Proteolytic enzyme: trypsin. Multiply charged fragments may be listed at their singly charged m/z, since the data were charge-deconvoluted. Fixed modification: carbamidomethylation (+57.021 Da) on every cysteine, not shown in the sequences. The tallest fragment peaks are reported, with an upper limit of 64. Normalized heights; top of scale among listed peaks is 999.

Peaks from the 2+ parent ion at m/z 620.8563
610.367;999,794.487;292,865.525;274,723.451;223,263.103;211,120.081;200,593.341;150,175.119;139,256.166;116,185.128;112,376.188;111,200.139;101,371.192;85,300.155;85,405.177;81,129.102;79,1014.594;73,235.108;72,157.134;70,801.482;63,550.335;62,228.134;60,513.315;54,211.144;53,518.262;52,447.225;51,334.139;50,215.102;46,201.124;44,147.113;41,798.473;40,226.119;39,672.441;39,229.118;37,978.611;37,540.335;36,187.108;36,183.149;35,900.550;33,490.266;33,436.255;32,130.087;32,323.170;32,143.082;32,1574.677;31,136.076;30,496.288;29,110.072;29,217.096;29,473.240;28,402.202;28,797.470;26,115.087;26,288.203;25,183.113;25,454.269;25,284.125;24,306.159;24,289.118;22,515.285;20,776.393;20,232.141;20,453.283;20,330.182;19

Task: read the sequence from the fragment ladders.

The precursor at m/z 620.8563 with charge 2+ has a neutral mass of 1239.698 Da.

Stepping through the y ions from the C-terminus, beginning from water plus a proton (19.018):
y1 175.119: +156.101 = R
y2 288.203: +113.084 = L/I
y4 513.315: +225.112 = possibly P + Q
y5 610.367: +97.052 = P
y6 723.451: +113.084 = L/I
y7 794.487: +71.036 = A
y8 865.525: +71.038 = A
y9 978.611: +113.086 = L/I
Last y ion to whole peptide (MH+): 262.09 = possibly D + F, or M + M

Series: b; read from: N-terminus; start: a proton (1.007):
b2 263.103: +262.096 = possibly D + F, or M + M
b3 376.188: +113.085 = L/I
b4 447.225: +71.037 = A
b5 518.262: +71.037 = A

What the steps support is [gap 262.096]LAALP[gap 225.112]LR; they leave the rest open. L = Leu or Ile.

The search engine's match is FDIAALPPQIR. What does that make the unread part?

- FD: calculated 262.095, observed 262.096
- PQ: calculated 225.111, observed 225.112
Peptide mass: 1239.698 Da (calculated).

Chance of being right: 0.99
Ion assignments: 610.37 [y5] | 794.49 [y7] | 865.53 [y8] | 723.45 [y6] | 263.10 [b2] | 120.08 [immonium F] | 593.34 [y5-NH3] | 175.12 [y1] | 256.17 [int. IAA] | 185.13 [int. IA] | 376.19 [b3] | 371.19 [int. DIAA] | 300.16 [int. DIA] | 235.11 [a2] | 157.13 [int. IA-CO] | 513.32 [y4] | 211.14 [int. LP] | 518.26 [b5] | 447.23 [b4] | 201.12 [int. DI-CO] | 226.12 [int. PQ] | 229.12 [int. DI] | 978.61 [y9] | 183.15 [int. LP-CO] | 490.27 [a5] | 436.26 [int. LPPQ] | 323.17 [int. PPQ] | 143.08 [int. AA] | 496.29 [y4-NH3] | 115.09 [int. AA-CO] | 288.20 [y2]